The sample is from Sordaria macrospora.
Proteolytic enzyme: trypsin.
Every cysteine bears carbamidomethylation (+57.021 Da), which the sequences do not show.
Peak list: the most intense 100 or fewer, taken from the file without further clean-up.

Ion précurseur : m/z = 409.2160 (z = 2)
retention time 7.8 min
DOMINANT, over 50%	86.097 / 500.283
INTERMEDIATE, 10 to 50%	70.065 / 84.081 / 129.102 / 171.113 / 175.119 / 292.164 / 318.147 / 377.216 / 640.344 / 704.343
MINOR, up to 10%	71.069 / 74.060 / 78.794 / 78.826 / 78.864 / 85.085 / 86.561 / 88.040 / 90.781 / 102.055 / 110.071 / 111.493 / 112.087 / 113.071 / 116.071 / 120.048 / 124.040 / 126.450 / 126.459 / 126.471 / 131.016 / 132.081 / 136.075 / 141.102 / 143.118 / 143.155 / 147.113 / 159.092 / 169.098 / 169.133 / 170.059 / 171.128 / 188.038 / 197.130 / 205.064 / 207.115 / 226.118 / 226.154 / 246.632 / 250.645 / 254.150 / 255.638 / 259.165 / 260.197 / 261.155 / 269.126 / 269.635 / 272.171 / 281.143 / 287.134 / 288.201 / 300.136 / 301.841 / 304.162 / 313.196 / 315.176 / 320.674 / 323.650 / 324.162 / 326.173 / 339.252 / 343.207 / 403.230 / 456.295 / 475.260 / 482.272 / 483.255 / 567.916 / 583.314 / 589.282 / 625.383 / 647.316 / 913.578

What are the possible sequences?
LGM[Oxidation]PVER [near certain]

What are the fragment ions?
70.07 [immonium P]; 71.07 [immonium P iso1]; 86.10 [immonium L/I]; 102.06 [immonium E]; 112.09 [immonium R-NH3]; 143.12 [a(2)]; 169.13 [PV-CO internal]; 171.11 [b(2)]; 175.12 [y(1)]; 197.13 [PV internal]; 205.06 [GM[Oxidation] internal]; 250.65 [y(4)²⁺]; 254.15 [b(3)-CH4SO]; 287.13 [y(2)-NH3]; 292.16 [y(5)-CH4SO²⁺]; 300.14 [b(3)-H2O]; 304.16 [y(2)]; 318.15 [b(3)]; 324.16 [y(5)²⁺]; 326.17 [PVE internal]; 377.22 [precursor-CH4SO²⁺]; 403.23 [y(3)]; 482.27 [y(4)-H2O]; 483.26 [y(4)-NH3]; 500.28 [y(4)]; 640.34 [y(6)-CH4SO]; 647.32 [y(5)]; 704.34 [y(6)]

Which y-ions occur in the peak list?
y1, y2, y3, y4, y5 and y6.

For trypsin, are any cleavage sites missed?
Count: 0.

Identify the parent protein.
xanthine dehydrogenase (SMACR_04084, A0A8S8ZLZ7), residues 960 to 966.